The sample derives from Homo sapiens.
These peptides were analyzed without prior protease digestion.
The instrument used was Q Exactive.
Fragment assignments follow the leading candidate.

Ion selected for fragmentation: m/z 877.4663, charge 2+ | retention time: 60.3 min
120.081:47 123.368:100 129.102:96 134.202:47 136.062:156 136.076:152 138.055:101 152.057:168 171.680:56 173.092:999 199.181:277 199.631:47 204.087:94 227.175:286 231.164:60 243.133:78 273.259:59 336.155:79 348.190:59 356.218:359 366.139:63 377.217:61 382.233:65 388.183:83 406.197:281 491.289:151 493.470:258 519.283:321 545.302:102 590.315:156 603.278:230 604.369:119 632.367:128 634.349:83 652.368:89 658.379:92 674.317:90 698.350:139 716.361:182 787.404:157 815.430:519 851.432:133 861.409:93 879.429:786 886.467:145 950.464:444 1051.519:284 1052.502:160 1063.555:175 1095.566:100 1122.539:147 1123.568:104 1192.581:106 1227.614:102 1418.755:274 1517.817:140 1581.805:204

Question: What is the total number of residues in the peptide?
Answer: 15 residues in total.

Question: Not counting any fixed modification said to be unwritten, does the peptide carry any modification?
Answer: Yes. What should be reported: oxidation on M8.

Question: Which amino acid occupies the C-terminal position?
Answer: Glycine, i.e. G.

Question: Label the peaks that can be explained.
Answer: 173.09 (y2); 336.16 (y3); 1051.52 (y9); 1122.54 (y10); 227.18 (b2); 356.22 (b3); 519.28 (b4); 632.37 (b5); 1418.76 (b12); 1581.81 (b13); 1517.82 (b13-CH4SO); 199.18 (a2); 491.29 (a4); 604.37 (a5); 348.19 (int. YIA); 388.18 (int. LEY-H2O); 406.20 (int. LEY); 603.28 (int. PM(ox)TEK); 716.36 (int. PM(ox)TEKL); 136.08 (imm Y)

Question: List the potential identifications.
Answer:
1) LLEYIAPM(ox)TEKLYPG 0.99

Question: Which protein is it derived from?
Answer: Procollagen-lysine,2-oxoglutarate 5-dioxygenase 1 (PLOD1, Q02809), residues 616 to 630.

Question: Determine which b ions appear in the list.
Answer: b2, b3, b4, b5, b12 and b13.

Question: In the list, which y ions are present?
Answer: y2, y3, y9 and y10.

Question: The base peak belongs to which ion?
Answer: Identity of m/z 173.092: y2 - the last 2 residues (PG), charge 1+.